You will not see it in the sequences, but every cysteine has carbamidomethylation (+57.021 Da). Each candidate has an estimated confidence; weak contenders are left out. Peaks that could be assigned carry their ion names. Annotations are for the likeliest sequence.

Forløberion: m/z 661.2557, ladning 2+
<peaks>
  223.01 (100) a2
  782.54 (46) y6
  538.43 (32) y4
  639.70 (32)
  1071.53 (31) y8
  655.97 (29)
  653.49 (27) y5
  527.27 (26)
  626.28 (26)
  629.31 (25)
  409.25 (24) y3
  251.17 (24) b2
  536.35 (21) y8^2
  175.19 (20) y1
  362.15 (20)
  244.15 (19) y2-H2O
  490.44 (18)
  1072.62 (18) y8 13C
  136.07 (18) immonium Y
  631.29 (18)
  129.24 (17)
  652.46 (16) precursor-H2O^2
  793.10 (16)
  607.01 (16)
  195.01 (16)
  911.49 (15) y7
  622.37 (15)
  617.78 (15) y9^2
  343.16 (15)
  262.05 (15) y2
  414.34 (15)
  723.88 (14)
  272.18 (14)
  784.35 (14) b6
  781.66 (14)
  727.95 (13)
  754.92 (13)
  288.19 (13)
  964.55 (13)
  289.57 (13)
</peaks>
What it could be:
1. SYCEEDEFSR [99%]
Modifications: only the fixed ones | Elemental formula: C54H76N14O23S | Monoisotopic mass: 1320.4928 Da | Intensity explained: 52% | Bonds covered: 9 of 9 | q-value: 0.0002

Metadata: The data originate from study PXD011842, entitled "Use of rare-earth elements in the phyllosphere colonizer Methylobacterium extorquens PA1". Taxon: Methylorubrum extorquens PA1. Conditions of this sample: strain: PA1; material: bacterial cells. Digested with trypsin. Spectra were acquired by HCD fragmentation; the instrument was Orbitrap Fusion. The fragment scans are low resolution (about ±0.5 m/z).